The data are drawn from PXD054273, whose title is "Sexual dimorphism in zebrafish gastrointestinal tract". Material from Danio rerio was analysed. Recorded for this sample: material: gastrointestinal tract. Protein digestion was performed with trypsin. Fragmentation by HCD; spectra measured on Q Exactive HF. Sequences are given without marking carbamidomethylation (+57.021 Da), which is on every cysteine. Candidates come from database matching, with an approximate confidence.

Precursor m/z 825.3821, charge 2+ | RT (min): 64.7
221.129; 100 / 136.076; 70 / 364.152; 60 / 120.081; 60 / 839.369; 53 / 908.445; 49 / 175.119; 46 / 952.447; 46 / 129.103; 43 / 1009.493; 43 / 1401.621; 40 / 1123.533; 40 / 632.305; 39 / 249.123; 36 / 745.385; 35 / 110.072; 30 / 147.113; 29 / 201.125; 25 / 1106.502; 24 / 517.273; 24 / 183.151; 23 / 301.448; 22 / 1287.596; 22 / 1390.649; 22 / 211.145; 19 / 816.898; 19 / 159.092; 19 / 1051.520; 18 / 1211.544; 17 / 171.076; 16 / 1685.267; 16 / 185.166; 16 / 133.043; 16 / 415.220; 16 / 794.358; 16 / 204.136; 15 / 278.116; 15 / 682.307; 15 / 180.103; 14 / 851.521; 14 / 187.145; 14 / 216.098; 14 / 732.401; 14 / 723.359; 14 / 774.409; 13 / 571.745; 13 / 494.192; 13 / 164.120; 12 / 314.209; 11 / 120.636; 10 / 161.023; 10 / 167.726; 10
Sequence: TFDYNTYIDEVNR
Confidence: 0.90
PTMs: none
Bond coverage: 9 of 12
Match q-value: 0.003
Protein's organism: Danio rerio
Interpreted peaks: 120.08 immonium F; 136.08 immonium Y; 175.12 y1; 216.10 internal NT; 221.13 a2; 249.12 b2; 278.12 internal YN; 364.15 b3; 494.19 internal DYNT; 517.27 y4; 632.31 y5; 745.39 y6; 908.45 y7; 1009.49 y8; 1106.50 y9-NH3; 1123.53 y9; 1401.62 y11